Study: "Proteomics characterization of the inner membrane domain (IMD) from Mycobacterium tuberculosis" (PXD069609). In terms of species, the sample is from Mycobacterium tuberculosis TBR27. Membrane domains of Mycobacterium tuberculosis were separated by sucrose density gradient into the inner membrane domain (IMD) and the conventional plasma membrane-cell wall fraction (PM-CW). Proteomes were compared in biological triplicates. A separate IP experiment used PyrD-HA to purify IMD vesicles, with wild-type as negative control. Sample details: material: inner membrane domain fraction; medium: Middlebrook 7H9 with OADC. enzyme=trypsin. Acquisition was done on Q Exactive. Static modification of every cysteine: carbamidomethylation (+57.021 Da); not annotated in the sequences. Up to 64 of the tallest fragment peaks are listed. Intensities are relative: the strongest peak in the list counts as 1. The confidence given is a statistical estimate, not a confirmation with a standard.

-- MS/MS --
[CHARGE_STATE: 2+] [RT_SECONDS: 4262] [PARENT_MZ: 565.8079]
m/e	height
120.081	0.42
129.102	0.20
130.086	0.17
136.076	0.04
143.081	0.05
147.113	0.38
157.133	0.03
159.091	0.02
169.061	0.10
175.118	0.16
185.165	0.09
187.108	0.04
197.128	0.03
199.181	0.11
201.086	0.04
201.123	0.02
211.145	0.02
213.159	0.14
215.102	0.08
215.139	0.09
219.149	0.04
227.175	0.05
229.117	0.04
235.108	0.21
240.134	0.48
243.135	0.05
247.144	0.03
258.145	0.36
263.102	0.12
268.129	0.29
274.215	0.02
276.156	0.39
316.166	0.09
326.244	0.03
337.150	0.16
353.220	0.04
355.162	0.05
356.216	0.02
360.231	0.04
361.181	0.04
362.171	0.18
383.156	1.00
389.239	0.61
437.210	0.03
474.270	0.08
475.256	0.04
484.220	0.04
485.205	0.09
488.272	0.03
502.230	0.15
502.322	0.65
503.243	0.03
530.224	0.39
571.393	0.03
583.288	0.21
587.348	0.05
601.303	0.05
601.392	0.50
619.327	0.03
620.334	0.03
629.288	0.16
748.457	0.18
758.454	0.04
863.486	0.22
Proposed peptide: (pyro)-QGVDFVILEK (0.99)
Elemental formula: C53H83N11O16
Calculated mass: 1129.6019 Da
Intensity explained: 85%
Backbone bonds with an ion: 8 of 9
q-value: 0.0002
Precursor neutral mass: 1129.601 Da
Marked peaks: 383.156 (b4), 502.322 (y4), 389.239 (y3), 601.392 (y5), 240.134 (a3), 120.081 (immonium F), 530.224 (b5), 276.156 (y2), 147.113 (y1), 258.145 (y2-H2O), 268.129 (b3), 863.486 (y7), 235.108 (int(DF-CO)), 129.102 (y1-H2O), 362.171 (int(VDF)), 748.457 (y6), 130.086 (y1-NH3), 629.288 (b6), 502.230 (a5), 213.159 (int(VI)), 263.102 (int(DF)), 199.181 (int(IL-CO)), 169.061 (b2), 185.165 (int(VI-CO)), 215.139 (int(LE-CO)), 215.102 (int(VD)), 601.303 (a6), 227.175 (int(IL)), 243.135 (int(LE)), 355.162 (a4), 219.149 (int(FV-CO)), 360.231 (int(FVI)), 475.256 (int(DFVI)), 187.108 (int(VD-CO)), 247.144 (int(FV)), 326.244 (int(VIL)), 356.216 (int(ILE))